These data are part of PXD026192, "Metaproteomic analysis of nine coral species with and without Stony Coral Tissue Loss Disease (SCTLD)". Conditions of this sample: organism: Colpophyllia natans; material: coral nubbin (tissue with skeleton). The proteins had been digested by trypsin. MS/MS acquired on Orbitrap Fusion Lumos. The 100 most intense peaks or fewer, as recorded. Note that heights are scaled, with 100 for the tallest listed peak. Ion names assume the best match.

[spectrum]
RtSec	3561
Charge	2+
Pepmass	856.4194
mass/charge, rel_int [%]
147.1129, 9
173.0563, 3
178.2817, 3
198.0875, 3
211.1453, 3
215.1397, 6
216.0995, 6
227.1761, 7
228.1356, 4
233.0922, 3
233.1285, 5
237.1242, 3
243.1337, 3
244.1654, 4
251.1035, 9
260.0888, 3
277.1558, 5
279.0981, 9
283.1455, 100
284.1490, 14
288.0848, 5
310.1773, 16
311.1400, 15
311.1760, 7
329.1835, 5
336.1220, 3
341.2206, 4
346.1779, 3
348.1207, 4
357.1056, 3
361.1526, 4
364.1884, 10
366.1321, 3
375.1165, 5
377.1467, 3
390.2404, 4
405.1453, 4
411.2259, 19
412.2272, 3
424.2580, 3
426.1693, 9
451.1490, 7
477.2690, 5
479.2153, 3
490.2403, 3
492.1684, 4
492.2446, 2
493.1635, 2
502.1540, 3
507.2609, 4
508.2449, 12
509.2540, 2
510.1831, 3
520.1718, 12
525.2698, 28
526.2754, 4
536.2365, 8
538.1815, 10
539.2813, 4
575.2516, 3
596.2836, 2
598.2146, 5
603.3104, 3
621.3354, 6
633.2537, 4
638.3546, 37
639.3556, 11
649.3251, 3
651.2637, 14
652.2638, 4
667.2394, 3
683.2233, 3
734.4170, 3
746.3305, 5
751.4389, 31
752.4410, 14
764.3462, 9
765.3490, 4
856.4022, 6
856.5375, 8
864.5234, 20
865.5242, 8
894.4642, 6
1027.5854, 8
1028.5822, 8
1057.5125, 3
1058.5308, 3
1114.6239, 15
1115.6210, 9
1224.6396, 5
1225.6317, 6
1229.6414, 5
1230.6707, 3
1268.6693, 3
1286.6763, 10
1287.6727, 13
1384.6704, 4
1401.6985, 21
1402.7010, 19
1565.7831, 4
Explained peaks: y_1 +K (147.1129), y_2 +Y (310.1773), y_3 +T (411.2259), y_4 +N (525.2698), y_5 +L (638.3546), y_6 +I (751.4389), y_7 +I (864.5234), y_8 +Y (1027.5854), y_9 +S (1114.6239), y_10 +D (1229.6414), y_11 +G (1286.6763), y_12 +D (1401.6985), b_2 +FY (311.1400), b_3 +D (426.1693), b_5 +GD (598.2146), y_4-H2O (507.2609), y_4-NH3 (508.2449), y_5-NH3 (621.3354), y_6-NH3 (734.4170), y_7-NH3++ (424.2580), y_11-H2O (1268.6693), y_12-NH3 (1384.6704), b_6-H2O (667.2394), a_2 (283.1455), int DG (173.0563), int NT-H2O (198.0875), int NT (216.0995), int II (227.1761), int LN (228.1356), int SY-H2O (233.0922), int SY (251.1035), int GDS (260.0888), int YI (277.1558), int YD (279.0981), int DGD (288.0848), int LNT (329.1835), int YDG (336.1220), int ILN (341.2206), int SYI-H2O (346.1779), int DSY-H2O (348.1207), int SYI (364.1884), int DSY (366.1321), int DGDS (375.1165), int YII (390.2404), int YDGD (451.1490), int DSYI (479.2153), int LNTY (492.2446), a_2 M+1 (284.1490), y_3 M+1 (412.2272), y_4 M+1 (526.2754), y_5 M+1 (639.3556), y_6 M+1 (752.4410), y_7 M+1 (865.5242), y_8 M+1 (1028.5822), y_9 M+1 (1115.6210), y_11 M+1 (1287.6727), y_12 M+1 (1402.7010)
ID: FYDGDSYIILNTYK
ID confidence: confident
Formula: C81H114N16O25 | Error: +5.9 ppm | Cleavages seen: 12 of 13 | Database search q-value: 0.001 | Neutral mass: 1710.824 Da | Order not shown by the fragments: F1-Y2